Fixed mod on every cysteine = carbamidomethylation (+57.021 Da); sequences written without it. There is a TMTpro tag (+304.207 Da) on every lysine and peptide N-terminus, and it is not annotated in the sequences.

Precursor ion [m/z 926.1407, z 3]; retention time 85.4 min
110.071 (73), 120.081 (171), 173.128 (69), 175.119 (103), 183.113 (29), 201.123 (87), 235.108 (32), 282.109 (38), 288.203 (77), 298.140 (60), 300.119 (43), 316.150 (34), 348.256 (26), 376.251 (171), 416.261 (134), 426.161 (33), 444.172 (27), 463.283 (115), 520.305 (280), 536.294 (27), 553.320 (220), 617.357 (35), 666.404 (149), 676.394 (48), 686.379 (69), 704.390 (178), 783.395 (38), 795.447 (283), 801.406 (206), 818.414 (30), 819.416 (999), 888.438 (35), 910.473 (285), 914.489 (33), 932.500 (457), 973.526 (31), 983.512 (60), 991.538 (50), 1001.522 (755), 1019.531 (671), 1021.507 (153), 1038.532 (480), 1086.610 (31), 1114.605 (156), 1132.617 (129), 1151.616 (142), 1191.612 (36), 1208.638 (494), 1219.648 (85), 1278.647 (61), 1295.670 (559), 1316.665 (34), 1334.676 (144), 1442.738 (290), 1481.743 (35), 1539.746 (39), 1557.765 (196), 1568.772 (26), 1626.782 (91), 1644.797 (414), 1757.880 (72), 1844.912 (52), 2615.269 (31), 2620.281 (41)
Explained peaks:
ion	m/z
Imm-H	110.071
Imm-F	120.081
internal LS-28	173.128
y1	175.119
internal LS-18	183.113
internal LS	201.123
internal FS	235.108
internal PSD-18	282.109
y2	288.203
internal SDL-18	298.140
internal PSD	300.119
internal SDL	316.150
a1	348.256
b1	376.251
y3	416.261
b2	463.283
b3	520.305
y4-17	536.294
y4	553.320
b4	617.357
y5	666.404
a5	676.394
b5-18	686.379
b5	704.390
y6	795.447
b6-18	801.406
b6	819.416
y7	910.473
b7-18	914.489
b7	932.500
a8	991.538
b8-18	1001.522
b8	1019.531
y8-17	1021.507
y8	1038.532
b9-18	1114.605
b9	1132.617
y9	1151.616
y10-17	1191.612
y10	1208.638
b10	1219.648
y11-17	1278.647
y11	1295.670
b11-18	1316.665
b11	1334.676
y12	1442.738
b12	1481.743
y13-18	1539.746
y13	1557.765
b13	1568.772
y14-18	1626.782
y14	1644.797
y15	1757.880
y16	1844.912
Possible peptides: {"ASGPSDLSISDFSGIQDELHQLR": "almost certain, 99%"}
PTMs: only the fixed ones
Chemical formula: C113[13C]7H191N31[15N]2O42
Error: +0.1 ppm
Explained intensity: 96%
Precursor neutral mass: 2775.400 Da
Order not fixed by the main ion series: none

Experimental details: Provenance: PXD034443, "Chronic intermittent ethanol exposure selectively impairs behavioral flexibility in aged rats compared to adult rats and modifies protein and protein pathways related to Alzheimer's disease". The sample was obtained from Rattus norvegicus. Recorded for this sample: material: hippocampus; time: young adult (8 weeks old at start); tmt mix: ethanol gavage and water gavage rats; fraction: 18. Enzyme used for proteolysis: trypsin. The instrument in this experiment was Q Exactive HF.